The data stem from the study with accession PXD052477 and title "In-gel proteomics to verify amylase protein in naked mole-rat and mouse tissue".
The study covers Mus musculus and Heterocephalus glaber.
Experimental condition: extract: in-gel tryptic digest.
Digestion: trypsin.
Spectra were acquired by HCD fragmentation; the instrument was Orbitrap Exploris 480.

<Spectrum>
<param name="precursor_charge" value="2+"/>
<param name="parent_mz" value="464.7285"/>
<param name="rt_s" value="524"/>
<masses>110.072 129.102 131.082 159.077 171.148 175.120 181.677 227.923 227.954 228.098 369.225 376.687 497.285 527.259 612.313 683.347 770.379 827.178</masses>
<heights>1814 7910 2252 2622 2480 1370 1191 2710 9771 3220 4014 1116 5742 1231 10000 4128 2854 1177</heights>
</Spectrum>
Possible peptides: {"ASSAN[+0.9840]GAPPR": "99%"}
Modifications: deamidation on N5
Calculated monoisotopic mass: 927.4410 Da
Mass error: +1.5 ppm
Share of listed intensity explained: 57%
Backbone bonds with an ion: 6 of 9
Measured neutral mass: 927.442 Da
Explained peaks:
131.082	a_2
159.077	b_2
175.120	y_1
228.098	b_3-18
369.225	y_3
376.687	y_8-18(2+)
497.285	y_5
612.313	y_6
683.347	y_7
770.379	y_8